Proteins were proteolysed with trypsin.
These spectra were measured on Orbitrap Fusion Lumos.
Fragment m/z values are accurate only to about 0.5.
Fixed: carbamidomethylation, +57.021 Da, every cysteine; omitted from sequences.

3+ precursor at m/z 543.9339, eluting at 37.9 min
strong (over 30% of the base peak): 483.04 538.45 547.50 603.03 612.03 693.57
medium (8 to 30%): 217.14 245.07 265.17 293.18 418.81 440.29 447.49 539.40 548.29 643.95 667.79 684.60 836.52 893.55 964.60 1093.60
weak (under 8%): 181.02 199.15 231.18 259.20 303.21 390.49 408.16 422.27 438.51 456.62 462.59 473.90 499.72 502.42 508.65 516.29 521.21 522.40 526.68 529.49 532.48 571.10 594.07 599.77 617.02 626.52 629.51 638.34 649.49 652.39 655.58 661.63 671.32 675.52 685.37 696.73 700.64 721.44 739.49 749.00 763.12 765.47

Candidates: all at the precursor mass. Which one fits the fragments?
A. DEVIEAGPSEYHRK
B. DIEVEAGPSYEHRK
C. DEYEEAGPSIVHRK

Choice C, DEYEEAGPSIVHRK. How many b and y ions does each candidate match? 7 for A, 3 for B and 17 for C.

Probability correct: 0.99
Fragment assignments: a2 = 217.14, b2 = 245.07, y2 = 303.21, b3 = 408.16, y7 2+ = 418.81, y3-H2O = 422.27, y3 = 440.29, y8 2+ = 447.49, y9 2+ = 483.04, y4 = 539.40, y10 2+ = 547.50, y11-H2O 2+ = 603.03, y11 2+ = 612.03, y5 = 652.39, y12-H2O 2+ = 684.60, y12 2+ = 693.57, y6-H2O = 721.44, y6 = 739.49, y7 = 836.52, y8 = 893.55, y9 = 964.60, y10 = 1093.60